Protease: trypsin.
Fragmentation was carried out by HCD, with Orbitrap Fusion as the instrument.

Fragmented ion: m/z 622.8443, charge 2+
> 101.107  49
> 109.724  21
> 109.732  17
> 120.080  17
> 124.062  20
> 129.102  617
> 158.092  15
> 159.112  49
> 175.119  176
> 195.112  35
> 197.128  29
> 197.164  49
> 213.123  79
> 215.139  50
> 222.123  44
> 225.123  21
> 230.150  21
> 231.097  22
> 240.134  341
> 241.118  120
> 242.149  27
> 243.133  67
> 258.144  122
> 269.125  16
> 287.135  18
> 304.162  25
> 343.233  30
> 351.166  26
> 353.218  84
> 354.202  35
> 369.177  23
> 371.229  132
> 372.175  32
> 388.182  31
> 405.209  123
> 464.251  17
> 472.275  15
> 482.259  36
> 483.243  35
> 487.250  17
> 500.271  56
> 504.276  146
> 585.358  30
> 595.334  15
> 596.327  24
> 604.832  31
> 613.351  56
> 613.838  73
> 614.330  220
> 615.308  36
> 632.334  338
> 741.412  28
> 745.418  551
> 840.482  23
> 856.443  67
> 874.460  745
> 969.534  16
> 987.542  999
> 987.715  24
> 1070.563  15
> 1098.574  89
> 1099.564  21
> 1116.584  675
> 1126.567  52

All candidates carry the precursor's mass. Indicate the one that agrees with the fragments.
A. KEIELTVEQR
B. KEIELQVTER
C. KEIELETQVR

B, sequence KEIELQVTER.

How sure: confident, 99%
Peaks accounted for: 987.542 y8, 874.460 y7, 1116.584 y9, 745.418 y6, 240.134 b2-H2O, 632.334 y5, 614.330 p-NH3 2+, 175.119 y1, 504.276 y4, 371.229 b3, 405.209 y3, 258.144 b2, 241.118 b2-NH3, 1098.574 y9-H2O, 353.218 b3-H2O, 613.838 p-H2O 2+, 856.443 y7-H2O, 243.133 int EI, 500.271 b4, 613.351 b5, 215.139 int EI-CO, 101.107 a1, 615.308 y5-NH3, 482.259 b4-H2O, 483.243 b4-NH3, 354.202 b3-NH3, 372.175 int EIE, 388.182 y3-NH3, 585.358 a5, 343.233 a3, 741.412 b6, 242.149 int LQ, 304.162 y2, 596.327 b5-NH3, 840.482 b7, 231.097 int TE, 230.150 a2, 225.123 int EI-H2O, 1099.564 y9-NH3, 287.135 y2-NH3, 487.250 y4-NH3, 969.534 y8-H2O, 472.275 a4, 1070.563 b9, 158.092 y1-NH3